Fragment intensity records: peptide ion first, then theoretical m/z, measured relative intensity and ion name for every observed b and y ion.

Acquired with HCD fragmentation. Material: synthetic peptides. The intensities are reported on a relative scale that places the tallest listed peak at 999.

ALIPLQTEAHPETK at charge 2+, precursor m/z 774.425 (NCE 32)
- (147.113 49) y1
- (185.128 774) b2
- (248.160 245) y2
- (298.213 116) b3
- (377.203 35) y3
- (395.265 36) b4
- (474.256 709) y4
- (508.349 6) b5
- (520.754 64) y9^2+
- (577.296 120) y10^2+
- (611.315 168) y5
- (625.822 999) y11^2+
- (636.408 7) b6
- (682.352 318) y6
- (682.364 318) y12^2+
- (811.394 125) y7
- (912.442 421) y8
- (1040.501 322) y9
- (1074.594 16) b10
- (1153.585 161) y10
- (1250.638 938) y11
- (1300.690 9) b12
- (1363.722 27) y12

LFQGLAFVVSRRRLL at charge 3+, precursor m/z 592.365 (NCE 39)
- (132.102 631) y1
- (245.186 210) y2
- (261.160 610) b2
- (389.218 87) b3
- (401.287 133) y3
- (557.388 65) y4
- (573.367 153) y9^2+
- (608.885 308) y10^2+
- (665.427 139) y11^2+
- (693.938 999) y12^2+
- (757.968 997) y13^2+
- (822.496 68) b14^2+
- (831.502 471) y14^2+

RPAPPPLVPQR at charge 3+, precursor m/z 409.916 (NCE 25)
- (175.119 202) y1
- (200.619 170) y3^2+
- (211.629 321) b4^2+
- (250.153 28) y4^2+
- (254.161 79) b2
- (260.156 524) b5^2+
- (303.178 21) y2
- (308.682 255) b6^2+
- (325.198 409) b3
- (355.221 19) y6^2+
- (365.224 32) b7^2+
- (400.230 999) y3
- (403.748 42) y7^2+
- (414.758 14) b8^2+
- (422.251 191) b4
- (452.274 20) y8^2+
- (499.299 268) y4
- (519.304 15) b5
- (612.383 154) y5
- (709.436 337) y6
- (729.441 571) b7
- (806.488 52) y7
- (828.509 63) b8

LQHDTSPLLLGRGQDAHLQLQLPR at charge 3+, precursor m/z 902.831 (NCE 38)
- (175.119 374) y1
- (242.150 456) b2
- (272.172 474) y2
- (379.209 155) b3
- (385.256 206) y3
- (626.398 212) y5
- (754.457 320) y6
- (794.937 160) y14^2+
- (851.479 175) y15^2+
- (867.541 274) y7
- (1004.600 295) y8
- (1013.089 769) y18^2+
- (1056.605 243) y19^2+
- (1075.637 999) y9
- (1107.129 681) y20^2+
- (1164.643 256) y21^2+
- (1375.744 298) y12

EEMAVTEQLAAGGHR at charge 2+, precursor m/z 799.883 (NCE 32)
- (175.119 301) y1
- (259.092 350) b2
- (390.133 153) b3
- (426.221 175) y4
- (497.258 154) y5
- (568.295 330) y6
- (681.379 143) y7
- (809.438 218) y8
- (938.480 197) y9
- (1039.528 999) y10
- (1138.596 333) y11
- (1209.633 182) y12

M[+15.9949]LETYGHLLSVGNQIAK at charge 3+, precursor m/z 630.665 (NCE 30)
- (147.113 257) y1
- (218.150 158) y2
- (261.127 351) b2
- (390.169 158) b3
- (424.684 259) b7^2+
- (481.226 124) b8^2+
- (581.284 65) b10^2+
- (618.857 53) y12^2+
- (630.357 999) y6
- (729.425 184) y7
- (750.912 279) y14^2+
- (815.433 730) y15^2+
- (816.457 639) y8
- (871.975 137) y16^2+
- (929.541 466) y9
- (1042.625 154) y10